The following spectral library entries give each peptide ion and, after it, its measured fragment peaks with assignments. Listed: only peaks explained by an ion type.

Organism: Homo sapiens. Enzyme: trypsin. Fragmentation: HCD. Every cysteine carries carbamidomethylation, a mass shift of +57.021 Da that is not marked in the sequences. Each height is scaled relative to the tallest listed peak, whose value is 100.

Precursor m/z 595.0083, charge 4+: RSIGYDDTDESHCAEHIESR
110.072 / 100 Imm-H
136.076 / 66 Imm-Y
414.246 / 57 b(4)
262.151 / 42 y(2)
807.361 / 41 b(7)
391.193 / 36 y(3)
692.330 / 35 b(6)
504.278 / 34 y(4)
1001.445 / 32 y(8)
641.334 / 24 y(5)
175.119 / 22 y(1)
577.307 / 22 b(5)
841.415 / 20 y(7)
549.312 / 18 a(5)
569.757 / 16 y(9)^2
613.271 / 15 y(10)^2
225.098 / 14 internal SH
102.056 / 14 Imm-E
1023.435 / 13 b(9)
623.326 / 11 y(5)-H2O
357.225 / 11 b(3)
329.230 / 10 a(3)
501.227 / 10 y(8)^2
217.082 / 10 internal DT
675.302 / 9 b(6)-NH3
624.319 / 9 y(5)-NH3
668.791 / 9 y(11)-H2O^2
785.833 / 9 y(13)^2
770.382 / 8 y(6)
321.172 / 5 y(5)^2
336.121 / 5 internal GYD
199.071 / 5 internal DT-H2O
189.087 / 5 internal DT-CO
197.103 / 4 internal SH-CO
158.092 / 4 y(1)-NH3
231.061 / 4 internal DD
752.369 / 4 y(6)-H2O
373.181 / 4 y(3)-H2O
790.341 / 4 b(7)-NH3
1225.523 / 4 y(10)
868.855 / 4 b(15)^2
386.249 / 3 a(4)
Est. probability: 99%

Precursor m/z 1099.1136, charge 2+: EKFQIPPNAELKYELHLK
1551.869 / 100 y(13)
646.362 / 28 b(5)
776.438 / 22 y(13)^2
628.351 / 20 b(5)-H2O
629.341 / 18 b(5)-NH3
276.137 / 18 internal FQ
618.367 / 14 a(5)
371.232 / 13 internal ELK
389.222 / 11 internal FQI
533.278 / 11 b(4)
1090.114 / 11 prec-H2O^2
516.252 / 8 b(4)-NH3
240.136 / 8 b(2)-H2O
258.147 / 7 b(2)
515.266 / 7 b(4)-H2O
517.319 / 6 internal KFQI
405.218 / 6 b(3)
1454.819 / 6 y(12)
1026.061 / 6 b(17)^2
397.259 / 6 y(3)
1664.958 / 5 y(14)
387.207 / 5 b(3)-H2O
1533.860 / 5 y(13)-H2O
969.520 / 5 b(16)^2
129.104 / 5 y(1)-H2O
353.221 / 4 internal ELK-H2O
802.452 / 4 y(6)
510.344 / 4 y(4)
970.542 / 3 y(16)^2
120.082 / 3 Imm-F
1357.769 / 3 y(11)
930.555 / 2 y(7)
251.153 / 2 internal LH
743.413 / 2 b(6)
715.417 / 2 a(6)
242.152 / 2 internal QI
1017.548 / 2 b(17)-NH3^2
1034.587 / 2 y(17)^2
260.200 / 2 y(2)
1172.674 / 2 y(9)
1044.627 / 2 y(8) iso1
1043.623 / 2 y(8)
622.328 / 2 internal PPNAEL
1243.721 / 2 y(10)
509.239 / 2 internal PPNAE
422.243 / 1 internal IPPN
888.507 / 1 y(15)-NH3^2
639.389 / 1 y(5)
961.016 / 1 b(16)-NH3^2
727.912 / 1 y(12)^2
Est. probability: 99%

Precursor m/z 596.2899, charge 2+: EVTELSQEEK
201.123 / 100 a(2)
620.286 / 65 y(5)
733.371 / 48 y(6)
963.462 / 41 y(8)
86.097 / 41 Imm-L/I
231.097 / 41 internal TE
147.112 / 30 y(1)
129.102 / 29 y(1)-H2O
312.154 / 26 b(3)-H2O
229.118 / 22 b(2)
84.081 / 22 Imm-K-NH3
862.415 / 21 y(7)
102.055 / 20 a(1)
211.107 / 18 b(2)-H2O
203.102 / 16 internal TE-CO
130.086 / 16 y(1)-NH3
276.155 / 15 y(2)
441.196 / 13 b(4)-H2O
213.087 / 13 internal TE-H2O
258.144 / 10 y(2)-H2O
84.045 / 9 Imm-E-H2O
387.188 / 9 y(3)-H2O
405.198 / 9 y(3)
533.251 / 7 y(4)
844.401 / 7 y(7)-H2O
516.232 / 6 y(4)-NH3
473.226 / 6 y(8)-H2O^2
602.275 / 5 y(5)-H2O
101.071 / 5 Imm-Q
216.096 / 4 internal SQ
344.180 / 3 internal TEL
474.179 / 3 internal SQEE
330.165 / 2 b(3)
1062.534 / 2 y(9)
Est. probability: 99%